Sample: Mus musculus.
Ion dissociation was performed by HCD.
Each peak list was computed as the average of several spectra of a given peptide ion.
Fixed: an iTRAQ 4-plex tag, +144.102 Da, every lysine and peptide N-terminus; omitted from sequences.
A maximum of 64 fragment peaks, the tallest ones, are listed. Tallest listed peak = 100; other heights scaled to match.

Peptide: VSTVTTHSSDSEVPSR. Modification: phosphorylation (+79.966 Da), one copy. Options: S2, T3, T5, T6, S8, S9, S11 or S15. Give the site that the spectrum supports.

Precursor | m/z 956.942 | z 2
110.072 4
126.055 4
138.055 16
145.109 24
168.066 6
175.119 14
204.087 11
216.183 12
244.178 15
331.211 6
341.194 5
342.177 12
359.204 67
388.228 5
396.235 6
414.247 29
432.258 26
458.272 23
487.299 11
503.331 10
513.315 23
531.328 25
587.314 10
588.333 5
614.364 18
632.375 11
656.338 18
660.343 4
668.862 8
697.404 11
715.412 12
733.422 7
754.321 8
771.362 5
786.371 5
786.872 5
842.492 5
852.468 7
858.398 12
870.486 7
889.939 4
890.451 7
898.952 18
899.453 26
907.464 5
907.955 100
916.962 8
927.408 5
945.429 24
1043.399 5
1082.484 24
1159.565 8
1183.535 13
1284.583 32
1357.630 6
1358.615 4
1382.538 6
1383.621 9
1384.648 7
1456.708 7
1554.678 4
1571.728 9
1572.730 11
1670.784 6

Localization to S11 is in line with y6 at 754.321 and b10 at 1159.565; localization to S9 is not. For y6 at 754.321 and b10 at 1159.565, S11 gives a match and placement on S8 gives none. The observation of y3 at 359.204, y4 at 458.272 and y5 at 587.314 is consistent with S11 and inconsistent with S15. The modified residue is S11: VSTVTTHSSDS[+79.9663]EVPSR.

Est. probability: 0.99
Annotation: immonium H at 110.072, whole tag at 145.109, y1 at 175.119, a1 at 216.183, b1 at 244.178, b2 at 331.211, y3-H2O at 341.194, y3-NH3 at 342.177, y3 at 359.204, b3-H2O at 414.247, b3 at 432.258, y4 at 458.272, a4 at 503.331, b4-H2O at 513.315, b4 at 531.328, y5 at 587.314, b5-H2O at 614.364, b5 at 632.375, y6-H3PO4 at 656.338, b6-H2O at 715.412, b6 at 733.422, y6 at 754.321, y7-H3PO4 at 771.362, y15-H3PO4++ at 786.371, y15-H3PO4++ isotope at 786.872, a7 at 842.492, b7-H2O at 852.468, y8-H3PO4 at 858.398, b7 at 870.486, precursor-H3PO4++ at 907.955, y9-H3PO4 at 945.429, y9 at 1043.399, y10-H3PO4 at 1082.484, b10 at 1159.565, y11-H3PO4 at 1183.535, y12-H3PO4 at 1284.583, b12-H3PO4 at 1357.630, b12-H3PO4 isotope at 1358.615, b13-H3PO4 at 1456.708, b13 at 1554.678, y15-H3PO4 at 1571.728, y15-H3PO4 isotope at 1572.730